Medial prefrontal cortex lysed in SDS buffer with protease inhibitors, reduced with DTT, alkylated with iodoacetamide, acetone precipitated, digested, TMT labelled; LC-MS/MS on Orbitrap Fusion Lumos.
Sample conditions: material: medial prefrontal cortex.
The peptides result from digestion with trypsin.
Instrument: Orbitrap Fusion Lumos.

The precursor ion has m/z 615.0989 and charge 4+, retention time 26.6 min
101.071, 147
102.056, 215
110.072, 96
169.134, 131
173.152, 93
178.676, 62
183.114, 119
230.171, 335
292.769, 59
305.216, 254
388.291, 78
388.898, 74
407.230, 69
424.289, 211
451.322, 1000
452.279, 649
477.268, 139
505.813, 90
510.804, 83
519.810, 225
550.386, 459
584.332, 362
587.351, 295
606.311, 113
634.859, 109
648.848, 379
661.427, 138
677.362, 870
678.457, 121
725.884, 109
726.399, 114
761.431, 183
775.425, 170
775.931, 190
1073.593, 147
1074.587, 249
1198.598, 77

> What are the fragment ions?
y1 +K(+304.21) 451.322, y2 +V 550.386, y3 +Q 678.457, b2 +(+304.21)-GD 477.268, b3 +E 606.311, b4^2 +K(+304.21) 519.810, b5^2 +E 584.332, b6^2 +E 648.848, b7^2 +G 677.362, b8^2 +P 725.884, b9^2 +V 775.425, y3-NH3 661.427, b4-H2O^2 510.804, imm Q 101.071, imm E 102.056, intact tag 305.216, b9^2 isotope 775.931

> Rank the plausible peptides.
(+304.21)-GDEK(+304.21)EEGPVTEQVK(+304.21)
Estimated confidence: 99%